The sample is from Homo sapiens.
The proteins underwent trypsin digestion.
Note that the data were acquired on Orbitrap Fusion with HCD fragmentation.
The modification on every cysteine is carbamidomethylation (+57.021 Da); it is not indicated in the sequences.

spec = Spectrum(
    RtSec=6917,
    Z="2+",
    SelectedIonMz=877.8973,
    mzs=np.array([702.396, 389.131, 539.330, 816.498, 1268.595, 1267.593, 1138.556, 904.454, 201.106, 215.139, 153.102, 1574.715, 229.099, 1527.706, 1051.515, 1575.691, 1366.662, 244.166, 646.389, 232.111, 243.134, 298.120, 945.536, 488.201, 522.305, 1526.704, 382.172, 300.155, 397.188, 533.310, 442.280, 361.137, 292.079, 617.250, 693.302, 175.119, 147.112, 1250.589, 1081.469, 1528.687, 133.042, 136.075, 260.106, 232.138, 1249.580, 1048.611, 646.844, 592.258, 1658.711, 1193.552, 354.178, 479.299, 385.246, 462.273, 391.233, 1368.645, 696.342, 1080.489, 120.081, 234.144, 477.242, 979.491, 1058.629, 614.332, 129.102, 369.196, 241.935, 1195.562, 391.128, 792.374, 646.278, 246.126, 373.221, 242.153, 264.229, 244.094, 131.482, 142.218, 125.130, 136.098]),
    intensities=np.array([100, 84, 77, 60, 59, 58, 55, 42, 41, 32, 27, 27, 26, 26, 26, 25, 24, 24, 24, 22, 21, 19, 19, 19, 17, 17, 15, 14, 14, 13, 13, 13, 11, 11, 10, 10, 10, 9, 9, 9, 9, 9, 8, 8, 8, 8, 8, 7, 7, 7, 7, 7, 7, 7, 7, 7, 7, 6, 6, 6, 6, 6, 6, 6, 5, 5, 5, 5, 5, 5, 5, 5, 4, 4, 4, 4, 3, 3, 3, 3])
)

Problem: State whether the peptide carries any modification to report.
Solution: None to report.

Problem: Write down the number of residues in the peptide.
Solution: Its length is 15 residues.

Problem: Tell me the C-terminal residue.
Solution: Arginine, i.e. R.

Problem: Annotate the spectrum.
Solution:
  120.081 imm F
  133.042 imm C(cam)
  136.075 imm Y
  175.119 y1
  201.106 a2
  229.099 b2
  232.111 int CV-CO
  232.138 y2
  260.106 int CV
  292.079 int MC
  361.137 a3
  389.131 b3
  442.280 y4
  488.201 b4
  522.305 y5-NH3
  539.330 y5
  617.250 b5
  702.396 y6
  904.454 y8
  1051.515 y9
  1138.556 y10
  1249.580 y11-H2O
  1250.589 y11-NH3
  1267.593 y11
  1268.595 y11 13C
  1366.662 y12
  1526.704 y13
  1527.706 y13 13C

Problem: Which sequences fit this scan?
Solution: PMCVESFSDYPPLGR
Match probability: 99%
Next best: n/a

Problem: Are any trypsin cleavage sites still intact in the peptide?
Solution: None.

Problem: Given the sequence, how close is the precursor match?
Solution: A theoretical m/z of 877.8975 puts the error at -0.2 ppm.